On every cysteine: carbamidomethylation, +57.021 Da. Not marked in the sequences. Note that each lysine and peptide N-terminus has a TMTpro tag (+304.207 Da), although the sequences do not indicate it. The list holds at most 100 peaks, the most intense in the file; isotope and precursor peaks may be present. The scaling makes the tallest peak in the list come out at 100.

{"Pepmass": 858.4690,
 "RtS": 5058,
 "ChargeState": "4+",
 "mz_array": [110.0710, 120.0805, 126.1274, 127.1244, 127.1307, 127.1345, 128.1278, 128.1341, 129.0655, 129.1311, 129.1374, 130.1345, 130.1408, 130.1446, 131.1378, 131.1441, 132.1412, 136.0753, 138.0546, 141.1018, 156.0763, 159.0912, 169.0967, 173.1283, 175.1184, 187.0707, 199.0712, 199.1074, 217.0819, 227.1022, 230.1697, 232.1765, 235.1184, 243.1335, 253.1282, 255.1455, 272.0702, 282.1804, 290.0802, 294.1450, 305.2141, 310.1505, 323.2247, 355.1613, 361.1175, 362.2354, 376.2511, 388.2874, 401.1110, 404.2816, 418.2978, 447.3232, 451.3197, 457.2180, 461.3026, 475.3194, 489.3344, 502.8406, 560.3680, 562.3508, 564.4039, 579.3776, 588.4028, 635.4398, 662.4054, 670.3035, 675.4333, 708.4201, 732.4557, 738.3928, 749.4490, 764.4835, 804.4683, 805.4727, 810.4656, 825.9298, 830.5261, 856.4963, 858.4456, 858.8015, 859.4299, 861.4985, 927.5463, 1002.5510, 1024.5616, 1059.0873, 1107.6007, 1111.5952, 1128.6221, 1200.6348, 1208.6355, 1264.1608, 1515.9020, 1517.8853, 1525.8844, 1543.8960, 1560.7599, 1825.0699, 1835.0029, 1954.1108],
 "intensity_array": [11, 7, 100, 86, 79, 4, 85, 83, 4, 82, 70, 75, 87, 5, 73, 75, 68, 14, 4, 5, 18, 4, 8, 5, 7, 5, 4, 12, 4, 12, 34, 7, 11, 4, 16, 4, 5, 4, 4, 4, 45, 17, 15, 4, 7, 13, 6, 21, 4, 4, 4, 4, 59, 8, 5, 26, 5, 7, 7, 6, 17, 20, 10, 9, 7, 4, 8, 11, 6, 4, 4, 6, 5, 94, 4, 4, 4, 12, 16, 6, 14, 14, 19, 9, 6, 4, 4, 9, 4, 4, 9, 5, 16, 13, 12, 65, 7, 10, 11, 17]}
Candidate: GLLSGEYSKPALESGDGEQVPEQK
Confidence: very strong
Modifications: only the fixed ones; Elemental formula: C132[13C]21H247N31[15N]6O50; Calculated monoisotopic mass: 3429.8449 Da; Bonds covered: 17 of 23; Protein match: Ubiquitin carboxyl-terminal hydrolase 5 (Usp5, P56399); Species: Mus musculus; Cleavage: one end was not made by the enzyme; Order taken from the database: P10-A11, S14-Q19
Fragment assignments: 126.1274 reporter, 127.1244 reporter, 127.1307 reporter, 127.1345 reporter, 128.1278 reporter, 128.1341 reporter, 129.1311 reporter, 129.1374 reporter, 130.1345 reporter, 130.1408 reporter, 130.1446 reporter, 131.1378 reporter, 131.1441 reporter, 132.1412 reporter, 136.0753 immonium Y, 141.1018 PA-28 internal, 169.0967 PA internal, 187.0707 GE internal, 199.0712 ES-18 internal, 199.1074 PE-28 internal, 217.0819 ES internal, 227.1022 PE internal, 243.1335 LE internal, 282.1804 PAL internal, 305.2141 whole tag, 355.1613 PEQ internal, 362.2354 b1, 447.3232 a2, 451.3197 y1, 475.3194 b2, 562.3508 y2-17, 579.3776 y2, 588.4028 b3, 675.4333 b4, 708.4201 y3, 732.4557 b5, 805.4727 y4, 856.4963 b11^2, 861.4985 b6, 1024.5616 b7, 1111.5952 b8, 1264.1608 b19^2, 1515.9020 a9, 1525.8844 b9-18, 1543.8960 b9, 1825.0699 b12, 1954.1108 b13

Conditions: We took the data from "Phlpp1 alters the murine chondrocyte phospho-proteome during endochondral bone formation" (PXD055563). In terms of species, the sample is from Mus musculus. The sample: material: chondrocytes; extract: total protein (unenriched); fraction: 05. Digestion was done with trypsin. Data were collected on Orbitrap Fusion Lumos.